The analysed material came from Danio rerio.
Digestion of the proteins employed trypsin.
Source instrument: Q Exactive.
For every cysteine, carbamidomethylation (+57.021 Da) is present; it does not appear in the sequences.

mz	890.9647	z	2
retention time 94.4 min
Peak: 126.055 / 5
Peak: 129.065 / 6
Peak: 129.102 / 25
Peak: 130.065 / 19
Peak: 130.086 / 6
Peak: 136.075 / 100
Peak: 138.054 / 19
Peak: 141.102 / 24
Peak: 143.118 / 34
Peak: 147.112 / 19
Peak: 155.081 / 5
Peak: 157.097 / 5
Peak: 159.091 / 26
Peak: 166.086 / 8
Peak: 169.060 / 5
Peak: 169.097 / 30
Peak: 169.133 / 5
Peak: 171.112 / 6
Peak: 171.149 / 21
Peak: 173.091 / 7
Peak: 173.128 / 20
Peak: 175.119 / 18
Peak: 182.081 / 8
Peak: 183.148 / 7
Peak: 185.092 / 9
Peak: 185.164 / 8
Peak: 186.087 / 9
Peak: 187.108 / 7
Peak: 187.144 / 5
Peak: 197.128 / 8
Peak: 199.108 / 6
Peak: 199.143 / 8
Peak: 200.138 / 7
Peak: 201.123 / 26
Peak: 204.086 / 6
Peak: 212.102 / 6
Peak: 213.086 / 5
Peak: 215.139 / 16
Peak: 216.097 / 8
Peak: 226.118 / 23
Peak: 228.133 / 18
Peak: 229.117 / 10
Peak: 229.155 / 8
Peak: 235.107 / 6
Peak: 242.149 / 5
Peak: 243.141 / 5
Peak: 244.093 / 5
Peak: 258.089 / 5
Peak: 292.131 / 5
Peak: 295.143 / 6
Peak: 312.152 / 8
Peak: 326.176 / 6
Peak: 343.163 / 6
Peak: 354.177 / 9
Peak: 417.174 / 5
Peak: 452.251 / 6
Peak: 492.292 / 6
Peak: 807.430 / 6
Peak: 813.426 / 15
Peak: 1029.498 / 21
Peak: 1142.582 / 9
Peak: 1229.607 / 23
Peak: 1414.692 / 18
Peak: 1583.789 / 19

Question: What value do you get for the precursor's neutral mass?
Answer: Mass (neutral) 1779.915 Da, computed as (m/z − 1.00728) × 2.

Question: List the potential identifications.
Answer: VVPAGQSLSESYAGIFR
Confidence: firm
Runners-up: none

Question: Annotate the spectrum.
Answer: {"136.075": "Imm-Y", "171.149": "a2", "175.119": "y1", "199.143": "b2", "226.118": "internal-PAG", "242.149": "internal-AGI", "292.131": "internal-YAG", "354.177": "internal-PAGQ", "492.292": "y4", "813.426": "y7", "1029.498": "y9", "1142.582": "y10", "1229.607": "y11", "1414.692": "y13"}